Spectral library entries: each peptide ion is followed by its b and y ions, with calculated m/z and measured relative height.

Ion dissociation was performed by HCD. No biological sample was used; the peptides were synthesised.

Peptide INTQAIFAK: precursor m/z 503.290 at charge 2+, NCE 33
147.113 999 y1
218.150 509 y2
228.134 629 b2
329.182 170 b3
365.218 939 y3
478.302 360 y4
528.278 110 b5
549.340 869 y5
677.398 380 y6
778.446 859 y7
788.430 120 b7
892.489 509 y8

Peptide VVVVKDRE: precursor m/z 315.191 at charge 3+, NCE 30
199.144 310 b2
274.145 70 y4 2+
304.162 230 y2
323.680 180 y5 2+
373.214 160 y6 2+
419.188 300 y3
422.748 60 y7 2+
547.283 869 y4
646.352 999 y5
745.420 170 y6

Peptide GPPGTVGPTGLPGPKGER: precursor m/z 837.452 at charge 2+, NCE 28
155.081 230 b2
175.119 60 y1
252.134 70 b3
309.156 50 b4
361.183 50 y3
410.203 120 b5
509.272 270 b6
554.809 20 y11 2+
566.293 120 b7
583.320 90 y12 2+
586.331 30 y5
632.854 70 y13 2+
643.352 30 y6
683.378 60 y14 2+
740.405 589 y7
760.415 240 y16 2+
764.394 30 b9
808.941 320 y17 2+
853.489 40 y8
910.510 90 y9
934.499 160 b11
1011.558 40 y10
1108.611 450 y11
1165.632 999 y12
1264.701 270 y13
1313.721 30 b15
1365.749 90 y14
1422.770 180 y15
1499.785 40 b17
1519.823 659 y16

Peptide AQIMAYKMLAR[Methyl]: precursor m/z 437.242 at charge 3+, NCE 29
189.135 190 y1
200.103 689 b2
252.652 20 y4 2+
260.172 120 y2
313.187 60 b3
316.699 140 y5 2+
398.231 260 y6 2+
433.749 529 y7 2+
499.270 899 y8 2+
504.296 999 y4
555.812 919 y9 2+
619.841 90 y10 2+
632.391 669 y5
795.455 480 y6
866.492 699 y7
997.532 200 y8

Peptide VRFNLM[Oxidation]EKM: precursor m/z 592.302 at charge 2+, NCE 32
150.058 155 y1
256.177 144 b2
278.153 525 y2
315.690 62 b5 2+
389.207 93 b6 2+
403.245 62 b3
407.196 82 y3
453.729 51 b7 2+
517.288 319 b4
517.776 134 b8 2+
554.231 93 y4
630.372 721 b5
777.408 752 b6
906.450 999 b7
928.427 72 y7
1034.545 72 b8

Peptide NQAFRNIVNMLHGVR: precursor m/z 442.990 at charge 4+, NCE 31
175.119 260 y1
234.638 410 y4 2+
243.109 160 b2
274.187 30 y2
291.180 120 y5 2+
331.209 490 y3
356.700 170 y6 2+
413.721 390 y7 2+
436.915 90 y11 3+
463.255 340 y8 2+
468.268 999 y4
485.938 689 y12 3+
509.617 549 y13 3+
552.303 40 y14 3+
581.352 350 y5
712.392 140 y6
826.435 270 y7

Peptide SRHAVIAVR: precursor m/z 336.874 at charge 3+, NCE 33
175.119 999 y1
191.103 180 b3 2+
226.622 90 b4 2+
244.140 270 b2
274.187 100 y2
345.224 490 y3
381.199 559 b3
452.236 460 b4
458.309 559 y4
551.305 160 b5
557.377 100 y5
628.414 20 y6

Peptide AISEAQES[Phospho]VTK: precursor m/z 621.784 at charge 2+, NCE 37
147.113 539 y1
185.128 999 b2
248.160 410 y2
272.160 160 b3
347.229 160 y3
514.227 120 y4
842.366 250 y7
1058.440 290 y9

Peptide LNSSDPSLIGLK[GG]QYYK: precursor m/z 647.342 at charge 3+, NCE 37
147.113 250 y1
228.134 300 b2
310.176 210 y2
315.166 80 b3
473.239 210 y3
478.764 50 y6 2+
507.274 50 y7 2+
517.225 140 b5
601.298 260 y4
701.310 80 b7
712.401 40 y11 2+
814.394 40 b8
843.436 380 y5
956.520 200 y6
1013.541 999 y7
1126.625 350 y8
1239.710 90 y9
1326.742 100 y10
1423.794 70 y11

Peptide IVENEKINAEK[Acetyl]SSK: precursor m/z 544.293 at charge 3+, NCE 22
213.160 190 b2
342.202 20 b3
523.796 10 y9 2+
588.317 10 y10 2+
645.338 110 y11 2+
691.362 10 y6
709.860 999 y12 2+
759.394 200 y13 2+
805.405 20 y7

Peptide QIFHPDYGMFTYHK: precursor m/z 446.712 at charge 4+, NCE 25
147.113 110 y1
224.121 20 y3 2+
242.150 20 b2
274.645 100 y4 2+
284.172 220 y2
348.179 260 y5 2+
413.699 40 y6 2+
420.190 360 y10 3+
442.210 999 y7 2+
447.235 549 y3
465.877 230 y11 3+
479.725 60 b8 2+
514.899 490 y12 3+
523.742 100 y8 2+
526.277 20 b4
546.578 20 b13 3+
548.283 669 y4
552.594 20 y13 3+
581.255 50 y9 2+
629.782 749 y10 2+
695.351 559 y5
698.311 20 y11 2+
826.392 60 y6
883.413 60 y7
958.442 70 b8
1046.476 40 y8
1089.482 20 b9
1161.503 10 y9

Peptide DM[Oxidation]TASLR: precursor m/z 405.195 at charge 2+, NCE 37
175.119 999 y1
263.070 200 b2
288.203 180 y2
375.235 589 y3
446.272 799 y4
547.320 709 y5